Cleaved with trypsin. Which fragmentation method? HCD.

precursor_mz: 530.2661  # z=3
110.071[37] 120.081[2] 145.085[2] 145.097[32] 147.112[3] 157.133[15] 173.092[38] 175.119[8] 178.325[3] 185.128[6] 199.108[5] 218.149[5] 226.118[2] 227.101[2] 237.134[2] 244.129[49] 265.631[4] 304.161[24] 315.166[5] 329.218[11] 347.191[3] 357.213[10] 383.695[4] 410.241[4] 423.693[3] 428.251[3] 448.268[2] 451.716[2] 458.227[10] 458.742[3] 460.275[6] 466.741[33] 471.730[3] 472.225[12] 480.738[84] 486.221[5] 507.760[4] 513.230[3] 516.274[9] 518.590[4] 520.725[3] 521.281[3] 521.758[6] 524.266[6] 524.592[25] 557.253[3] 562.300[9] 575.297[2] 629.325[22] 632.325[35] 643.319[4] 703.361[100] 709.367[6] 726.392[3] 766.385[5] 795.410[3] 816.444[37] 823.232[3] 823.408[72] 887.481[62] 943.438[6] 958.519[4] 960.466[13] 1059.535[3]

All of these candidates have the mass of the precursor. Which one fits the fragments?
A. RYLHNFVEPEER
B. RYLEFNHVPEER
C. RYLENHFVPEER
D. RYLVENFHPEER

B, namely RYLEFNHVPEER. Per candidate, the matched b and y ions number 5 for A, 14 for B, 10 for C and 5 for D.

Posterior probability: 99%
Ions assigned: {"immonium H": 110.07, "immonium F": 120.08, "y1": 175.12, "internal PE-CO": 199.11, "internal PE": 227.10, "internal HV": 237.13, "y4²⁺": 265.63, "y2": 304.16, "y5²⁺": 315.17, "y6²⁺": 383.70, "b7-H2O²⁺": 471.73, "b7-NH3²⁺": 472.23, "b7²⁺": 480.74, "y4-NH3": 513.23, "b8-NH3²⁺": 521.76, "parent-H2O³⁺": 524.27, "parent-NH3³⁺": 524.59, "b4": 562.30, "y5": 629.33, "b10²⁺": 643.32, "b5": 709.37, "y6": 766.39, "a6": 795.41, "b6": 823.41, "b7-NH3": 943.44, "b7": 960.47, "b8": 1059.54}
Apparently also in the isolation window: TAAIAGDLEAK, charge 2, m/z 530.29; its peaks: y1 147.11, b2 173.09, y2 218.15, b3 244.13, y3 347.19, b4 357.21, b5 428.25, y4 460.28, y6 632.33, y7 703.36, y8 816.44, y9 887.48, y10 958.52